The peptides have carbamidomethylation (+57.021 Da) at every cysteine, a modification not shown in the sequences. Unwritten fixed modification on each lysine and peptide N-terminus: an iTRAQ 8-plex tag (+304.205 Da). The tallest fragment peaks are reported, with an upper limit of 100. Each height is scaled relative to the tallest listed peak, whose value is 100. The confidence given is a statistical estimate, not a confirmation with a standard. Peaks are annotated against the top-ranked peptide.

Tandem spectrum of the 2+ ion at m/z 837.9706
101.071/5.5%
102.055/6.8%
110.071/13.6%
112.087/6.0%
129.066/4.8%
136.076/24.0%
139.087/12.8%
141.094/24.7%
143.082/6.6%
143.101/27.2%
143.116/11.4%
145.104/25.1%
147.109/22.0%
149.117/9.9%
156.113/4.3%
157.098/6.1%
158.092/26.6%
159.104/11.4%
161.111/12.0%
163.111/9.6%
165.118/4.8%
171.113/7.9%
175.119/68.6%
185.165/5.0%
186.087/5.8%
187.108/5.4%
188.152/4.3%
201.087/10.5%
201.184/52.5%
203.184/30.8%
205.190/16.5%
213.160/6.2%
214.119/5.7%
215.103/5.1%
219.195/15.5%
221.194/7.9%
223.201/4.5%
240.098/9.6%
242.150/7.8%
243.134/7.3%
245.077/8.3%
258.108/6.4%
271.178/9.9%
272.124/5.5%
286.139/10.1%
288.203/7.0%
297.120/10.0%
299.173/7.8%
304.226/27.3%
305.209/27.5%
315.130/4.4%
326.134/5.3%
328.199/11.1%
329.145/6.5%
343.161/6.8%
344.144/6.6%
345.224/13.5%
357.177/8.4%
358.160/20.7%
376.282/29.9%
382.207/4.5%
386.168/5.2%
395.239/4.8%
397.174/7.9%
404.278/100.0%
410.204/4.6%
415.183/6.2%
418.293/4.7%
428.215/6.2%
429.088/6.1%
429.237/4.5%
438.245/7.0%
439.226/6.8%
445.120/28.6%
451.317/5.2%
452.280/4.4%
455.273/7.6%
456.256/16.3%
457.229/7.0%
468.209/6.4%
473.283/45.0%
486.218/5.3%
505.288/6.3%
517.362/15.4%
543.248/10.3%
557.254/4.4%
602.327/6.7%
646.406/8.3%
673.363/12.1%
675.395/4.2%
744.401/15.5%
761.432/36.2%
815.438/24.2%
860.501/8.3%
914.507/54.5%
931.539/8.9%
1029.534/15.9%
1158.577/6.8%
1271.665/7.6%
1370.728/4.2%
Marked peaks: y1 (175.119), y2 (288.203), y3 (345.224), y4 (473.283), y5 (602.327), y6 (673.363), y7 (744.401), y8 (815.438), y9 (914.507), y10 (1029.534), y11 (1158.577), y12 (1271.665), b1 (404.278), b2 (517.362), b3 (646.406), b4 (761.432), b5 (860.501), b6 (931.539), y1-17 (158.092), y2-17 (271.178), y3-17 (328.199), y4-18 (455.273), y4-17 (456.256), a1 (376.282), AA internal (143.082), VA-28 internal (143.116), VA internal (171.113), QG internal (186.087), DV-28 internal (187.108), AE internal (201.087), AAA internal (214.119), DV internal (215.103), EQ-18 internal (240.098), VAA internal (242.150), LE internal (243.134), ED internal (245.077), EQ internal (258.108), AAE internal (272.124), DVA internal (286.139), EQG-18 internal (297.120), QGL internal (299.173), EQG internal (315.130), EDV-18 internal (326.134), AEQ internal (329.145), AAAE internal (343.161), EDV internal (344.144), DVAA internal (357.177), LED internal (358.160), AEQG internal (386.168), EDVA internal (415.183), EQGL internal (428.215), LEDV internal (457.229), imm(Q) (101.071), imm(E) (102.055), imm(R-17) (112.087), tag ion (305.209)
Peptide matches: {"VLEDVAAAEQGLR": "firm, 99%"}
Error: +0.7 ppm
Bond coverage: 12 of 12
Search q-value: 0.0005
Precursor neutral mass: 1673.927 Da
Order not shown by the fragments: none

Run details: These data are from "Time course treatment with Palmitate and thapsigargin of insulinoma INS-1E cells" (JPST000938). Sample: Rattus rattus. Sample details: material: INS-1E insulinoma cells; strain: INS-1E. Proteins were digested with trypsin. Mass spectrometer LTQ Orbitrap Velos, fragmentation HCD.